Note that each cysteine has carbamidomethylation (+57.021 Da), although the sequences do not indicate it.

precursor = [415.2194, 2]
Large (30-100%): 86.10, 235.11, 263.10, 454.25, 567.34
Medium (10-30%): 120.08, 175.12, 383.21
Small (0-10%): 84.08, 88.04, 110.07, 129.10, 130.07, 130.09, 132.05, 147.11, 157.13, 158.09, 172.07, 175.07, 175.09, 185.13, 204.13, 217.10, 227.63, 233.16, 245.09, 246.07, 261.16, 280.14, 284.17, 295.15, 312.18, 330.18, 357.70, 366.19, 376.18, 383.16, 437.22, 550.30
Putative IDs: {"DFLAAHR": "99%"}
Modifications: none
Formula: C37H56N12O10
Explained intensity: 93%
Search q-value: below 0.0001
Protein match: Spore membrane component (BATR1942_09340, A0ABM5LYI6)
Residues: 362-368
Organism: Bacillus atrophaeus
Observed mass: 828.424 Da
Matched peaks:
y1 175.12
y2 312.18
y3 383.21
y4 454.25
y4(2+) 227.63
y5 567.34
y5(2+) 284.17
y6(2+) 357.70
b2 263.10
b3 376.18
y1-NH3 158.09
y2-NH3 295.15
y3-NH3 366.19
y4-NH3 437.22
y5-NH3 550.30
b2-H2O 245.09
a1 88.04
a2 235.11
int(LA-CO) 157.13
int(LA) 185.13
int(FL-CO) 233.16
int(FL) 261.16
int(AAH) 280.14
Imm-L/I 86.10
Imm-H 110.07
Imm-F 120.08

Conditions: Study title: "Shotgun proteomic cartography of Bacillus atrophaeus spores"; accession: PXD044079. Source organism: Bacillus atrophaeus ATCC 9372. Sample details: strain: ATCC 9372; material: spores; extract: SDS-PAGE single band, trypsin digest. Digestion was done with trypsin. Which instrument? Q Exactive HF.